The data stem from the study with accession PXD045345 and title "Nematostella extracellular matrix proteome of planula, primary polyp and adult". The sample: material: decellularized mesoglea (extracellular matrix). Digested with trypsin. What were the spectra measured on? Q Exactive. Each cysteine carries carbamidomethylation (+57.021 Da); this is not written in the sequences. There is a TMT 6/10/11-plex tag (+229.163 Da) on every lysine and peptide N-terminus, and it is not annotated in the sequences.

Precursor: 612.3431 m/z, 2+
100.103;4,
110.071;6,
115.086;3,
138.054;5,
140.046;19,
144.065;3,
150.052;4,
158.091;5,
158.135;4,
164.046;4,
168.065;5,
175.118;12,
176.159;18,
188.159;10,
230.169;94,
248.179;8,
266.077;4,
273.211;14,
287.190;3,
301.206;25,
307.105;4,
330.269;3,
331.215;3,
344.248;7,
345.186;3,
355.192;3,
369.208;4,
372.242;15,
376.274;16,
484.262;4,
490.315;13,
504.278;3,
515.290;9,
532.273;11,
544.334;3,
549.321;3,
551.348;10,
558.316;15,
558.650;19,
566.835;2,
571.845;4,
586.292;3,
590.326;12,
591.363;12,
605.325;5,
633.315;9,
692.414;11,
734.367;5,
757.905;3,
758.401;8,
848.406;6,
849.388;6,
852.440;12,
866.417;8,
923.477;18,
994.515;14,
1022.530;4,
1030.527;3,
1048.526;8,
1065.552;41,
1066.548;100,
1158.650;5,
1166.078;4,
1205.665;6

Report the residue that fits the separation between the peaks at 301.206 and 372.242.
Delta = 71.036; match: alanine (A) (residue mass 71.037).

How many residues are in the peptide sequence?
Peptide length = 7 residues.

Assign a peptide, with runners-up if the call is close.
1. AACTTNK (very high)

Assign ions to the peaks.
230.169 [tag ion] | 273.211 [a_1+] | 301.206 [b_1+] | 344.248 [a_2+] | 372.242 [b_2+] | 376.274 [y_1+] | 490.315 [y_2+] | 504.278 [a_3+] | 532.273 [b_3+] | 591.363 [y_3+] | 605.325 [a_4+] | 633.315 [b_4+] | 692.414 [y_4+] | 734.367 [b_5+] | 848.406 [b_6+] | 852.440 [y_5+] | 923.477 [y_6+]